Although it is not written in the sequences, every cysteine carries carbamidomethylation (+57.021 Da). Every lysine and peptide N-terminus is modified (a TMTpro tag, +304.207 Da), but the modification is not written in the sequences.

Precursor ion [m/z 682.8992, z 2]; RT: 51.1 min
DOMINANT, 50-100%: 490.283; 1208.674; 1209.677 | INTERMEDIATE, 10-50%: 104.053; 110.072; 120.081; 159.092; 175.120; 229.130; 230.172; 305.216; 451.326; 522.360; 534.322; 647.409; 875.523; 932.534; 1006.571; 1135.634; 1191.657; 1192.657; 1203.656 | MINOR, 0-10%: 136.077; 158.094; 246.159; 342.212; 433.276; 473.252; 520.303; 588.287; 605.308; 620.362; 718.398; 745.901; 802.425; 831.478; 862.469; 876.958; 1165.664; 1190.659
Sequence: QTLLDMIAR
Confidence in the match: almost certain
Formula: C53[13C]7H106N14[15N]2O17S
Calculated mass: 1363.7818 Da
Matched intensity: 45%
Measured neutral mass: 1363.784 Da
Fragment annotation: {"y1": 175.120, "y2": 246.159, "y4": 490.283, "y5": 605.308, "y6": 718.398, "y7": 831.478, "y8": 932.534, "b1": 433.276, "b2": 534.322, "b3": 647.409, "b5": 875.523, "b6": 1006.571, "b8": 1190.659, "y1-NH3": 158.094, "y2-NH3": 229.130, "y3-NH3": 342.212, "y4-NH3": 473.252, "y5-NH3": 588.287, "imm M": 104.053, "cleaved tag": 305.216}

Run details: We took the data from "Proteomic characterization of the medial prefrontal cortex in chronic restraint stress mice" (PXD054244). Sampled organism(s): Mus musculus. The protease used was trypsin. Tandem mass spectra were obtained on Orbitrap Fusion Lumos.